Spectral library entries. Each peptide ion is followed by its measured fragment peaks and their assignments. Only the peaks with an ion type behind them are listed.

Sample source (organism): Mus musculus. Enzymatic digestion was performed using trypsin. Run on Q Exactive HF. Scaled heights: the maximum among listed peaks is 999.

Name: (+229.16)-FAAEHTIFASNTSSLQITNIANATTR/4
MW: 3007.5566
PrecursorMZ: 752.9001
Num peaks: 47
101.072 146 Q immonium
110.072 465 H immonium
120.081 185 F immonium
158.093 77 y1-17
175.119 311 y1
186.088 84 int AN
214.156 71 int LQ-28
216.098 234 int NT
230.171 463 cleaved tag
242.150 123 int LQ
259.141 87 y2-17
276.167 78 y2
329.182 96 int SLQ
377.215 99 y3
393.211 551 b5^2
434.730 815 b6-18^2
443.735 999 b6^2
491.272 459 b7-18^2
500.278 453 b7^2
519.314 150 b3
562.296 230 y5
564.807 120 b8-18^2
573.812 526 b8^2
609.331 399 b9^2
620.362 77 a4
633.333 690 y6
643.842 310 b10-18^2
648.357 676 b4
652.847 143 b10^2
700.864 145 b11-18^2
709.869 166 b11^2
746.418 247 y7
760.393 107 b12^2
785.414 227 b5
838.417 88 b14-18^2
843.436 74 y8-17
860.461 379 y8
868.455 83 b6-18
886.463 242 b6
944.478 69 y9-17
961.509 673 y9
981.537 105 b7-18
999.550 160 b7
1074.592 272 y10
1146.616 93 b8
1185.628 82 y11-17
1202.653 115 y11
Est. probability: 99%

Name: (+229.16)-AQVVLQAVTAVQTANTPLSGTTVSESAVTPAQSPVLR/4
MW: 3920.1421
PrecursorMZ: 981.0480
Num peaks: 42
101.072 117 Q immonium
143.118 61 int AV-28
171.113 69 int AV
173.092 65 int TA
175.119 187 y1
183.113 70 int VT-18
183.150 97 int PL-28
200.103 54 int QA
201.124 83 int VT
211.144 77 int PL
216.098 115 int NT
228.135 73 int QV
230.171 229 cleaved tag
242.150 230 int LQ
254.150 181 int AVT-18
271.177 55 y2-17
272.161 76 int AVT
287.136 58 int TAN
297.156 85 int PAQ
298.177 62 int PLS
384.188 81 int ANTP
429.267 156 b2
467.299 87 y4-17
484.325 148 y4
500.339 61 a3
528.336 386 b3
571.357 164 y5
627.404 999 b4
699.418 71 y6
740.489 555 b5
770.454 92 y7
850.481 66 y8-17
867.507 963 y8
939.585 511 b7
968.555 460 y9
1038.654 257 b8
1067.624 295 y10
1138.661 123 y11
1192.729 107 b10-18
1225.693 156 y12
1309.809 85 b11
1441.768 141 y14
Est. probability: 99%